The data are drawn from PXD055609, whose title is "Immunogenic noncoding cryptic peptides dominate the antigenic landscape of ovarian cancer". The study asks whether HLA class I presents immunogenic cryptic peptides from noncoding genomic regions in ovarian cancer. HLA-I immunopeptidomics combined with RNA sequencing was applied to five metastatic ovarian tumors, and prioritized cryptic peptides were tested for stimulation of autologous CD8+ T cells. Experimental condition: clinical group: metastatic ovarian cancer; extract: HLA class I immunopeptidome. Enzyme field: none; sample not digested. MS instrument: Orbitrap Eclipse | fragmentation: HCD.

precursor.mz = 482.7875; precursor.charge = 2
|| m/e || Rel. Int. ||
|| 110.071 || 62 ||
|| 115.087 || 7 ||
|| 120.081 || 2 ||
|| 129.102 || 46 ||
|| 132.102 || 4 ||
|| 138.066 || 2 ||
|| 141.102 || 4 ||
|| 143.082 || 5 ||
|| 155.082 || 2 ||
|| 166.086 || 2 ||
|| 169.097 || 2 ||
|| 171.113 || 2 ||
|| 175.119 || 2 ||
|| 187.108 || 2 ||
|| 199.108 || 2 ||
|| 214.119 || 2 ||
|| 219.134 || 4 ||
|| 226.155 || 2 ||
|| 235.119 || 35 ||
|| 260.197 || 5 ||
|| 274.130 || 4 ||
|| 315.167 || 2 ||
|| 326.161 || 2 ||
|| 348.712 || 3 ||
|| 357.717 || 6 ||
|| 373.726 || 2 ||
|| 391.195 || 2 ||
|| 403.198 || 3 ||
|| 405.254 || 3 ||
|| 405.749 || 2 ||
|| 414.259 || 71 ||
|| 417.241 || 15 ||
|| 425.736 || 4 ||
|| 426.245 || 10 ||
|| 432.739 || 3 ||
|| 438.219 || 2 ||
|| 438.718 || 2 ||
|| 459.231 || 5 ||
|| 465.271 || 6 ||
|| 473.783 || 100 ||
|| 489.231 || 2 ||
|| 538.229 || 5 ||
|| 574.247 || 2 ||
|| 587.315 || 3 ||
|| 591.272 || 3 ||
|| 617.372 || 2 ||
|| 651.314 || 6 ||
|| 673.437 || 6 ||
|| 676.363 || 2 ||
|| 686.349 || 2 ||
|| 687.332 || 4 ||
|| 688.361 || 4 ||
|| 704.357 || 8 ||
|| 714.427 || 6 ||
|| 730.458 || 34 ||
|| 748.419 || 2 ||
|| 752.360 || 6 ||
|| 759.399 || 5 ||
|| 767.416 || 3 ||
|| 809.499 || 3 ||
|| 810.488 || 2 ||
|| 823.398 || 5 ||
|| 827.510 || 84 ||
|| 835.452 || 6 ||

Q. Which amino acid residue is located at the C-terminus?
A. That is leucine or isoleucine (L/I).

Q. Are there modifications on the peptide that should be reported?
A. No modifications to list.

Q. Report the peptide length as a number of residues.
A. 9 residues long.

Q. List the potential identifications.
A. HPGKRGLSL - 90%; HPLNRKSL - 5%
Different peptides fit this precursor.

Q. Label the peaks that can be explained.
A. immonium H (110.071), y1 (132.102), int PG (155.082), int GL (171.113), y2 (219.134), b2 (235.119), b3-H2O (274.130), b7²⁺ (373.726), y8-H2O²⁺ (405.254), y8-NH3²⁺ (405.749), y8²⁺ (414.259), b8²⁺ (417.241), p-H2O²⁺ (473.783), y6 (673.437), y7 (730.458), y8-H2O (809.499), y8-NH3 (810.488), y8 (827.510)

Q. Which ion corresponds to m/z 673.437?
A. That peak, m/z 673.437, is y6: the last 6 residues (KRGLSL), charge 1+.

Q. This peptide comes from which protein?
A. CLOCK-interacting pacemaker (CIPC, Q9C0C6), residues 166 to 174.

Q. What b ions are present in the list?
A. b2, b7 and b8.

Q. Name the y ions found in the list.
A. y1, y2, y6, y7 and y8.